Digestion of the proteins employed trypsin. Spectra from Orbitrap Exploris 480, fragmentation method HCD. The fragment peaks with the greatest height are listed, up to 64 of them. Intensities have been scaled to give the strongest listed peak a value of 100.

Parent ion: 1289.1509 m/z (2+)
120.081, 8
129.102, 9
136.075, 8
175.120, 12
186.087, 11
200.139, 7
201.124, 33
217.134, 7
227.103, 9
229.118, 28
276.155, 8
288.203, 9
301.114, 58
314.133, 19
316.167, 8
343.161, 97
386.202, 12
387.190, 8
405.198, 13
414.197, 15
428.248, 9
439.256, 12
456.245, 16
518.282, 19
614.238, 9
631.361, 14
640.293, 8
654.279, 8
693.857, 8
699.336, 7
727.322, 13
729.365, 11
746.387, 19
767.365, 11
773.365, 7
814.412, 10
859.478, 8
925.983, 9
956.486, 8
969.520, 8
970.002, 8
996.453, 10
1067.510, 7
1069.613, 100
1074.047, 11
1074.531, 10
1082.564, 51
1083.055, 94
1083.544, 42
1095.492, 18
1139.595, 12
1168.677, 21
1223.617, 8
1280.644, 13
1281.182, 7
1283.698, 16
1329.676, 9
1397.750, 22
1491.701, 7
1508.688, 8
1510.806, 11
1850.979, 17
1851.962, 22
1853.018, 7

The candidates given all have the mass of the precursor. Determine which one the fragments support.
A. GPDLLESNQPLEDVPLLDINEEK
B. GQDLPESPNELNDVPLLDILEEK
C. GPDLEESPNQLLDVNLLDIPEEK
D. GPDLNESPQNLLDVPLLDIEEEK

Answer: B

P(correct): 0.99
Annotated peaks: 129.102 y1-18, 186.087 b2, 201.124 internal DL-28, 227.103 internal PE, 229.118 internal DL, 276.155 y2, 301.114 b3, 314.133 internal PES, 343.161 internal LND, 386.202 a4, 387.190 y3-18, 405.198 y3, 414.197 b4, 439.256 internal PLLD, 518.282 y4, 631.361 y5, 640.293 b6, 727.322 b7, 729.365 y6-17, 746.387 y6, 859.478 y7, 925.983 y16^2, 969.520 y17^2, 1069.613 y9, 1074.047 y19-17^2, 1082.564 y19^2, 1168.677 y10, 1280.644 p-17^2, 1283.698 y11, 1397.750 y12, 1508.688 b14, 1850.979 y16